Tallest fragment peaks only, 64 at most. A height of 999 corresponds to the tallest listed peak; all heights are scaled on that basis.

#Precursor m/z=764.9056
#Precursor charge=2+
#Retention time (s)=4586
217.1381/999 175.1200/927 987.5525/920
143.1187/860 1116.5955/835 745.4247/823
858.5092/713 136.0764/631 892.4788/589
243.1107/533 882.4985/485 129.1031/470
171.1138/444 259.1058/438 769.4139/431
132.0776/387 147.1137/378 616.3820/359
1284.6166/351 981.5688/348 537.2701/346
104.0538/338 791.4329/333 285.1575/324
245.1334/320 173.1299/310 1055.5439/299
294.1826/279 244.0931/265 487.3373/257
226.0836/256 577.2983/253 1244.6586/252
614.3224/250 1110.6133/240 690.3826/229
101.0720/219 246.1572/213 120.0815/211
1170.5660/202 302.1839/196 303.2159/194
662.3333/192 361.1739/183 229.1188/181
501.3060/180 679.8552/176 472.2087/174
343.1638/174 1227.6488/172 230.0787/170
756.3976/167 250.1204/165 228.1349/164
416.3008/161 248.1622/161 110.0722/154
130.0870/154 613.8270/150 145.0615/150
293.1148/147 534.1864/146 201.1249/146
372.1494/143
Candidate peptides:
1. GLNQEEIEEALKR, 0.99
Modified residues: none | Theoretical neutral mass: 1527.7893 Da | Backbone bonds with an ion: 11 of 12 | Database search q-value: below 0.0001 | Protein: Peroxisomal membrane protein PEX14 (PEX14, A0A1D8PSW1) | Species: Candida albicans | Observed mass: 1527.797 Da
Ion assignments: [(101.0720, "imm. Q"), (143.1187, "a2"), (171.1138, "b2"), (175.1200, "y1"), (285.1575, "b3"), (303.2159, "y2"), (416.3008, "y3"), (487.3373, "y4"), (613.8270, "y10-H2O 2+"), (614.3224, "y10-NH3 2+"), (616.3820, "y5"), (679.8552, "y11 2+"), (745.4247, "y6"), (756.3976, "precursor-NH3 2+"), (858.5092, "y7"), (987.5525, "y8"), (1116.5955, "y9"), (1244.6586, "y10")]

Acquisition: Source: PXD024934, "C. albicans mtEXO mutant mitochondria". Species: Candida albicans. Sample conditions: material: isolated mitochondria; extract: FASP trypsin digest. The proteins were cleaved with trypsin. Instrument and fragmentation method: LTQ Orbitrap Elite, HCD.